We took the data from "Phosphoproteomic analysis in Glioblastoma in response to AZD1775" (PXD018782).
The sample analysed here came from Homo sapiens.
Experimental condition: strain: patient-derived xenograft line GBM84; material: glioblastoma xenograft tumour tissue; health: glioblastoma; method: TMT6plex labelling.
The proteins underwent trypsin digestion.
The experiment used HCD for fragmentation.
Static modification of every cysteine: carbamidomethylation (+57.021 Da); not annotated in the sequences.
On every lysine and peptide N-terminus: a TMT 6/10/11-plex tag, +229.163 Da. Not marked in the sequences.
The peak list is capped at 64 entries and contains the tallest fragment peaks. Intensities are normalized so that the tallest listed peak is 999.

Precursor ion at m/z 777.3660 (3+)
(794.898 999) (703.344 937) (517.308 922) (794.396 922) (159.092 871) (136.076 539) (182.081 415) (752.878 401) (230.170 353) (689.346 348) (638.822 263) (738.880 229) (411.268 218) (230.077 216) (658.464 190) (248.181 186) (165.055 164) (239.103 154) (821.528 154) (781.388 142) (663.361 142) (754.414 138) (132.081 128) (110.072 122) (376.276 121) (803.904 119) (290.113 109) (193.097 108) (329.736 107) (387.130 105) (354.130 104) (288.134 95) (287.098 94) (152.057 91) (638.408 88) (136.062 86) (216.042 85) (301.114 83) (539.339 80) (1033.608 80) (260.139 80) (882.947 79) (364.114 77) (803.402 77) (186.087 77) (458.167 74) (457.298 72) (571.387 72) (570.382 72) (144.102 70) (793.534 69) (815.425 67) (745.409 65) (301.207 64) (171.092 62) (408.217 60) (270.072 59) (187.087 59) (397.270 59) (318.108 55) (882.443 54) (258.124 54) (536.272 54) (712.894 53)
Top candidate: AKYPDY[Phospho]EVTWANDGY (98%)
Chemical formula: C99[13C]8H151N20[15N]2O34P
Monoisotopic mass: 2329.0710 Da
Precursor error: +2.2 ppm
Bonds covered: 11 of 14
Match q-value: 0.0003
Organism: Homo sapiens
Precursor neutral mass: 2329.076 Da
Labelled peaks: 136.076 (imm Y), 159.092 (imm W), 182.081 (y1), 186.087 (internal AN), 216.042 (imm Y(ph)), 230.077 (internal ND), 230.170 (whole tag), 239.103 (y2), 258.124 (internal WA), 260.139 (internal TW-CO), 287.098 (internal NDG), 288.134 (internal TW), 301.114 (internal AND), 301.207 (b1), 329.736 (b2²⁺), 354.130 (y3), 411.268 (b3²⁺), 517.308 (b5²⁺), 638.822 (b6²⁺), 658.464 (b2), 703.344 (b7²⁺), 752.878 (b8²⁺), 793.534 (a3), 794.396 (b9-H2O²⁺), 794.898 (b9-H2O²⁺ M+1), 803.402 (b9²⁺), 803.904 (b9²⁺ M+1), 821.528 (b3), 1033.608 (b5)